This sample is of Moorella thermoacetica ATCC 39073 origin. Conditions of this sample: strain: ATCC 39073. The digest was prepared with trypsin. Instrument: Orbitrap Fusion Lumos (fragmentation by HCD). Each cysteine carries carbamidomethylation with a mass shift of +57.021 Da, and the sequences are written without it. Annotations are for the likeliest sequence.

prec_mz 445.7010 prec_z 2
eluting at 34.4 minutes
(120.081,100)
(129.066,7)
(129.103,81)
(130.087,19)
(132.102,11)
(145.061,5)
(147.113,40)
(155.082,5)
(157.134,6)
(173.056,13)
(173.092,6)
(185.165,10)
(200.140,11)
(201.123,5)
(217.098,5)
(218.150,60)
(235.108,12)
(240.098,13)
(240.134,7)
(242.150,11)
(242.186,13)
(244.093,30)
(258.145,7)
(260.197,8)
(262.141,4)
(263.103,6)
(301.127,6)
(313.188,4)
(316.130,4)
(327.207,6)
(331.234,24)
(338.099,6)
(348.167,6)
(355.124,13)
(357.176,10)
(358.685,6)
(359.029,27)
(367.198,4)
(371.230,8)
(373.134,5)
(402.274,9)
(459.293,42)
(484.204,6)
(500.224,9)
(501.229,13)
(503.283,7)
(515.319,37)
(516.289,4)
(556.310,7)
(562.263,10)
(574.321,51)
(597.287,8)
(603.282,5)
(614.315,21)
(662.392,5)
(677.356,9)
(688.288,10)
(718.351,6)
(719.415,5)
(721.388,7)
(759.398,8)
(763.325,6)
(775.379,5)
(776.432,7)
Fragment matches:
ion	m/z
y1	147.11
y2	262.14
y4	562.26
y6	718.35
y7	775.38
b2	173.06
y1-H2O	129.10
y1-NH3	130.09
a2	145.06
ID: DGGVNWDK [very likely, 90%]
Formula: C38H55N11O14
Share of listed intensity explained: 20%
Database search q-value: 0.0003
Observed mass: 889.387 Da
Order not shown by the fragments: G3-V4, N5-W6
Probably co-isolated: LKEQDFDGAIAK (3+), giving y2 218.15, b2 242.19, y3 331.23, b3 371.23, y4 402.27, y5 459.29, y6 574.32, b5 614.32, y7 721.39